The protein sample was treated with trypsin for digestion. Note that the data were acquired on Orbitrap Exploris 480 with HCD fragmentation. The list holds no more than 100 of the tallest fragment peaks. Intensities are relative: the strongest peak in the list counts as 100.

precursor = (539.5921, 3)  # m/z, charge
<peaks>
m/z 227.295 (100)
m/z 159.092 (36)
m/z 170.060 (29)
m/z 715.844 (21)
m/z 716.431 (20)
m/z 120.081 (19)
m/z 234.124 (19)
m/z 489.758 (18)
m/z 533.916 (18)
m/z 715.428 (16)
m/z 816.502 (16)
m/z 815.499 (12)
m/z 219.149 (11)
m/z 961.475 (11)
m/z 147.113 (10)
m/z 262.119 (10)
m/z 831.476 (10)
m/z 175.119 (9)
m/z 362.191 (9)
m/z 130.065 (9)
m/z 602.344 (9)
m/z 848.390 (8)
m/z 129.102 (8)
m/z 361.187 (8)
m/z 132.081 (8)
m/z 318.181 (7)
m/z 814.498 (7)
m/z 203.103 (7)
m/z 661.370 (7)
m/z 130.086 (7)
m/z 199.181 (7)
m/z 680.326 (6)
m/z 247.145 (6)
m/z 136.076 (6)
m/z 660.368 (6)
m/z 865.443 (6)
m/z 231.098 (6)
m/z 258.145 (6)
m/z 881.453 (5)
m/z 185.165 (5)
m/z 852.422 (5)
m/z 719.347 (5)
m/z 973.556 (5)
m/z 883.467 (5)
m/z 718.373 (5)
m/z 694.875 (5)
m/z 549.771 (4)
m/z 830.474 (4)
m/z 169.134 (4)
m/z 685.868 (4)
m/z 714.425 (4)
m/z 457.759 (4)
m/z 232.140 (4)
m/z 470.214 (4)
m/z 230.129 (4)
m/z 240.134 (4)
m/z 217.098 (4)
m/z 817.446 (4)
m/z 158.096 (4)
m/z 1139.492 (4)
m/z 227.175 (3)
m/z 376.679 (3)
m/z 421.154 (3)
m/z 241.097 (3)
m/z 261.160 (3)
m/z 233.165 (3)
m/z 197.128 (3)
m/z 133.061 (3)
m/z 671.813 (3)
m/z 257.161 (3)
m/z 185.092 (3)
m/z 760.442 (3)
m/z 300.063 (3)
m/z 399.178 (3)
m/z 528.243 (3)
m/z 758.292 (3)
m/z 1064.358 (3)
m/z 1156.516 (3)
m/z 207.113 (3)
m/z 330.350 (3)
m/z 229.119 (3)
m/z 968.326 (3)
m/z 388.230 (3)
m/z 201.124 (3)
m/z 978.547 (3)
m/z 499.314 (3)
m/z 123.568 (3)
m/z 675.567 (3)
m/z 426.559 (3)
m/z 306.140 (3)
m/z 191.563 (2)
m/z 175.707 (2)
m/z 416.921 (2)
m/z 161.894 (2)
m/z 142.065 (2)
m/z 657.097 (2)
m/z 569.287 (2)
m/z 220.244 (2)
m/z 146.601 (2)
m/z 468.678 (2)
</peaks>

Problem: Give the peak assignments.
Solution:
m/z 147.113: y1
m/z 719.347: y6
m/z 848.390: y7
m/z 961.475: y8
m/z 549.771: y9 2+
m/z 680.326: y11 2+
m/z 715.844: y12 2+
m/z 1156.516: b10
m/z 129.102: y1-H2O
m/z 130.086: y1-NH3
m/z 257.161: y2-H2O
m/z 258.145: y2-NH3
m/z 376.679: b6-NH3 2+
m/z 1139.492: b10-NH3
m/z 230.129: a2
m/z 533.916: p-NH3 3+
m/z 399.178: internal NFH
m/z 470.214: internal ANFH
m/z 120.081: imm(F)
m/z 159.092: imm(W)

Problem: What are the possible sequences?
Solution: WANFHLENSGWQK
Reliability: very high, 99%
Alternative assignments: none in contention

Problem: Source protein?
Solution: Plastin-3 (PLS3, P13797), residues 276 to 288.

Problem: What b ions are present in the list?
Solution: b10.

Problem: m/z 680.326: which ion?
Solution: m/z 680.326 corresponds to y11 2+, i.e. the last 11 residues (NFHLENSGWQK), charge 2+.

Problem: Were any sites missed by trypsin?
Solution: Zero missed sites.